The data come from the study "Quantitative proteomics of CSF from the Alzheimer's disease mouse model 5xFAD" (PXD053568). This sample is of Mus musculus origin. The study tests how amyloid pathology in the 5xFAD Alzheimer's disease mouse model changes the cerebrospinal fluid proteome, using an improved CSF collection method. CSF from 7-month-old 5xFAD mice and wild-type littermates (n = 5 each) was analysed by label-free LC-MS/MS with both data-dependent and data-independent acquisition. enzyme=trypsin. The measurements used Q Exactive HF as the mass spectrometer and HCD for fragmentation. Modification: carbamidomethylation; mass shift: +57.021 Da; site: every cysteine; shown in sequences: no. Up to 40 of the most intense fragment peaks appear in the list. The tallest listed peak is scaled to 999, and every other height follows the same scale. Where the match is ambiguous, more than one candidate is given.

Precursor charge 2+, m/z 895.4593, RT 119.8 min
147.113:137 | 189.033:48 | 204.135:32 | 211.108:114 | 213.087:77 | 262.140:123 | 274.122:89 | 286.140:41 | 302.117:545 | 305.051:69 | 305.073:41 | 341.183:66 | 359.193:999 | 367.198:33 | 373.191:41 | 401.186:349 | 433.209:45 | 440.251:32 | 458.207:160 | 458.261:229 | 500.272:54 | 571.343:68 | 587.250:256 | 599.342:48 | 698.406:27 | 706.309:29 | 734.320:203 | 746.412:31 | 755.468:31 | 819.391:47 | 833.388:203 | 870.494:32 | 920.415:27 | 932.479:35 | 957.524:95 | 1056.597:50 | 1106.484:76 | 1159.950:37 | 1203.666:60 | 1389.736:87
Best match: [Formyl]-CLVGEFVSDALLVPDK - fairly confident
Modified residues: formylation on the N-terminus
Molecular formula: C80H128N18O26S
Precursor mass error: +4.1 ppm
Bond coverage: 15 of 15
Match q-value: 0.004
Taxon: Mus musculus
Neutral mass: 1788.904 Da
Peak identities:
147.113:137 (y1) | 189.033:48 (b1) | 204.135:32 (n/a) | 211.108:114 (n/a) | 213.087:77 (PD internal) | 262.140:123 (y2) | 274.122:89 (a2) | 286.140:41 (VGE internal) | 302.117:545 (b2) | 305.051:69 (n/a) | 305.073:41 (n/a) | 341.183:66 (y3-18) | 359.193:999 (y3) | 367.198:33 (n/a) | 373.191:41 (a3) | 401.186:349 (b3) | 433.209:45 (VGEF internal) | 440.251:32 (y4-18) | 458.207:160 (b4) | 458.261:229 (y4) | 500.272:54 (n/a) | 571.343:68 (y5) | 587.250:256 (b5) | 599.342:48 (n/a) | 698.406:27 (n/a) | 706.309:29 (n/a) | 734.320:203 (b6) | 746.412:31 (n/a) | 755.468:31 (y7) | 819.391:47 (n/a) | 833.388:203 (b7) | 870.494:32 (y8) | 920.415:27 (b8) | 932.479:35 (n/a) | 957.524:95 (y9) | 1056.597:50 (y10) | 1106.484:76 (b10) | 1159.950:37 (n/a) | 1203.666:60 (y11) | 1389.736:87 (y13)